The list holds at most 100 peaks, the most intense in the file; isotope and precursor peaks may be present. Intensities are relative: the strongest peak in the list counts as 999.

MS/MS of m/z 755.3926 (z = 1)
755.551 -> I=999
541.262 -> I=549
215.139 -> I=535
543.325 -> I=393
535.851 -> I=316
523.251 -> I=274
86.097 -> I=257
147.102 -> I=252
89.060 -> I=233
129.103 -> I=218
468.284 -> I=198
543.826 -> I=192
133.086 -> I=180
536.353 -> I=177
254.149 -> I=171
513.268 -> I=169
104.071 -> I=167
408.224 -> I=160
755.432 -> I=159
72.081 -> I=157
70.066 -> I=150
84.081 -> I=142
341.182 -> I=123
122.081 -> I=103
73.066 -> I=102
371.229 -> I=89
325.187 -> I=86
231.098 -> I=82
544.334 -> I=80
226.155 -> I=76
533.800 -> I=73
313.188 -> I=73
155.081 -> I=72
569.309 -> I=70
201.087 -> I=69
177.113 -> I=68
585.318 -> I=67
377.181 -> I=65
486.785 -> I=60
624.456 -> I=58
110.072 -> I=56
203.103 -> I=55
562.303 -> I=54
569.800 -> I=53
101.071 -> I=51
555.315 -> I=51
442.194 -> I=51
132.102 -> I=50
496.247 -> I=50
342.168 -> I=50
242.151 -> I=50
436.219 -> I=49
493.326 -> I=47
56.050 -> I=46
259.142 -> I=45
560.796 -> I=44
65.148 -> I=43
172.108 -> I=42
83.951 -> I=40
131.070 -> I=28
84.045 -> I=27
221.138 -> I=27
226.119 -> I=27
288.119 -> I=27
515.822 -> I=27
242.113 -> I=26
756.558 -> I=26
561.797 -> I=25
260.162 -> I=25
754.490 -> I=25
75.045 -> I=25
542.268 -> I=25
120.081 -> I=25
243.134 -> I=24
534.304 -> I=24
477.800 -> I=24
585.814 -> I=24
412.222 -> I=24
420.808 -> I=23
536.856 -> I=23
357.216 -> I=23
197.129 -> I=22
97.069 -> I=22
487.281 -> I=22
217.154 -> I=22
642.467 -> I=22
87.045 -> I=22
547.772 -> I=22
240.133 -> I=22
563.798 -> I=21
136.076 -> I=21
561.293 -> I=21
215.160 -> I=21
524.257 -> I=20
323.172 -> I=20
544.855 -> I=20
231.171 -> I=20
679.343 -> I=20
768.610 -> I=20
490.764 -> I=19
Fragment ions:
y2 215.139
y4 371.229
y5 468.284
y6 555.315
b2 201.087
b3 288.119
b5 442.194
b6 541.262
y2-H2O 197.129
b6-H2O 523.251
a6 513.268
int. SPG 242.113
int. PGV 254.149
int. SPGV 341.182
imm. P 70.066
imm. V 72.081
imm. E-H2O 84.045
b6-H2O M+1 524.257
b6 M+1 542.268
Top candidate: AESPGVPV
How sure: near certain
Modified residues: none
Monoisotopic mass: 754.3861 Da
Precursor mass error: -1.1 ppm
Matched intensity: 29%
Protein match: Xylosyltransferase 2 (XYLT2, Q9H1B5)
Residues: 85-92
Organism: Homo sapiens
Residues whose order the peaks leave open: A1-E2, P7-V8

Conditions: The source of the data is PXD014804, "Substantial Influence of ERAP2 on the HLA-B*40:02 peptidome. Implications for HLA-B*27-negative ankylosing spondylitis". Organism of origin: Homo sapiens. Recorded for this sample: strain: HMy2.C1R transfected with HLA-B*40:02; material: B lymphoblastoid cells; extract: HLA class I-bound peptides (W6/32 immunoaffinity, acid elution). Keep in mind that nobody digested this sample with a protease before measuring it. Which instrument and fragmentation? Q Exactive and HCD.